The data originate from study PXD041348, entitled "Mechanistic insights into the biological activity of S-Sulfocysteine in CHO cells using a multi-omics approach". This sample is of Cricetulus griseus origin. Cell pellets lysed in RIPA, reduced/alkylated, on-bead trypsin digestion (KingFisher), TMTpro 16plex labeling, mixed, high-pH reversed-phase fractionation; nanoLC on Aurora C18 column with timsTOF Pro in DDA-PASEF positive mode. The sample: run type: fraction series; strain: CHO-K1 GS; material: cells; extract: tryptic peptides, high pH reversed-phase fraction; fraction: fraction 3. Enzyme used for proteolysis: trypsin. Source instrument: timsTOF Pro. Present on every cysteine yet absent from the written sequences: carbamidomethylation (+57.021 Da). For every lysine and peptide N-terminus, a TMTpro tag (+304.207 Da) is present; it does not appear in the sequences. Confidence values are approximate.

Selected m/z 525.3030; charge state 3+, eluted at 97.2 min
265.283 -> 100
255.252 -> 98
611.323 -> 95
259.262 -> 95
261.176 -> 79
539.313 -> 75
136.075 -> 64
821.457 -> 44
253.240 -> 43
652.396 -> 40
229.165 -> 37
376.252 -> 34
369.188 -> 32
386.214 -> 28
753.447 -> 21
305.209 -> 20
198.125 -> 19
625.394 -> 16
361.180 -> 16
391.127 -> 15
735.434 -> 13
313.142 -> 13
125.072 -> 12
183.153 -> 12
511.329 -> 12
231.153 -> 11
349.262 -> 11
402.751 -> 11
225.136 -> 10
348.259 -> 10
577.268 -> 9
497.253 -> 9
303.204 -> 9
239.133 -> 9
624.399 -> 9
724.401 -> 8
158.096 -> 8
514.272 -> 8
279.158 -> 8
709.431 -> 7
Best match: AYLTPLPQPNR
How sure: firm, 99%
Molecular formula: C66[13C]7H117N17[15N]2O19
Precursor error: -4.9 ppm
Matched intensity: 41%
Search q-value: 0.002
Observed mass: 1572.887 Da
Order taken from the database: P9-R11
Assigned peaks:
m/z 611.323: y(5)
m/z 539.313: b(2)
m/z 136.075: immonium Y
m/z 821.457: y(7)
m/z 652.396: b(3)
m/z 376.252: b(1)
m/z 369.188: y(3)-NH3
m/z 386.214: y(3)
m/z 753.447: b(4)
m/z 735.434: b(4)-H2O
m/z 348.259: a(1)
m/z 624.399: a(3)
m/z 724.401: y(6)
m/z 514.272: y(4)